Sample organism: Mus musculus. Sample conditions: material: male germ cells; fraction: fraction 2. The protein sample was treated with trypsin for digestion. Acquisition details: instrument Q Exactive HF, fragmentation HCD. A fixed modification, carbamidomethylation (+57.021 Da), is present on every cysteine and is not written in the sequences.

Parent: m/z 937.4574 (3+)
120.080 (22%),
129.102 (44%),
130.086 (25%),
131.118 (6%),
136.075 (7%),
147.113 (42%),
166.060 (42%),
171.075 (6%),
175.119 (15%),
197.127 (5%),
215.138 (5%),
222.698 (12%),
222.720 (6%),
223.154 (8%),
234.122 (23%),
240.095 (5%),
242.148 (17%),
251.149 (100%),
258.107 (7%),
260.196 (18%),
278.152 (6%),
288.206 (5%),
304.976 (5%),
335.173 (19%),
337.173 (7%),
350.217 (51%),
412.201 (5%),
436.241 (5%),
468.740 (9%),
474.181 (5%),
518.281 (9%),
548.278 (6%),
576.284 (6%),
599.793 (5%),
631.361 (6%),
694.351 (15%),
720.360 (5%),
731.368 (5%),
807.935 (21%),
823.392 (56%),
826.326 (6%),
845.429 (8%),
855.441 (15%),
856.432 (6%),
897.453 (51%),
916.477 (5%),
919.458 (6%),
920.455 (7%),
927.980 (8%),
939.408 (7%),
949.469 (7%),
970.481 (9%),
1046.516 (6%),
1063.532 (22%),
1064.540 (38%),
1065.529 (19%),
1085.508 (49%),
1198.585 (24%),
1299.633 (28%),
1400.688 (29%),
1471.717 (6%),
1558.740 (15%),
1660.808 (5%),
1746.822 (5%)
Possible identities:
#1 IHVSEQELQSTSATTIDDSHLEELK, almost certain, 99%
Mods: none | Chemical formula: C118H192N32O47 | Calculated monoisotopic mass: 2809.3618 Da | Intensity explained: 65% | Backbone bonds with an ion: 19 of 24 | Taxon: Mus musculus | Observed mass: 2809.350 Da
Labelled peaks: 129.102: y1-H2O, 130.086: y1-NH3, 147.113: y1, 197.127: int. TI-H2O, 215.138: int. TI, 223.154: a2, 240.095: int. EQ-H2O, 242.148: int. LQ, 251.149: b2, 258.107: int. EQ, 260.196: y2, 350.217: b3, 412.201: b7^2+, 468.740: b8^2+, 474.181: int. SEQE, 518.281: y4, 548.278: b5-H2O, 576.284: b10^2+, 599.793: y10^2+, 631.361: y5, 694.351: b6, 823.392: b7, 855.441: y7, 919.458: b8-NH3, 970.481: y8, 1046.516: b9-H2O, 1064.540: b9, 1085.508: y9, 1198.585: y10, 1299.633: y11, 1400.688: y12, 1471.717: y13, 1558.740: y14, 1746.822: y16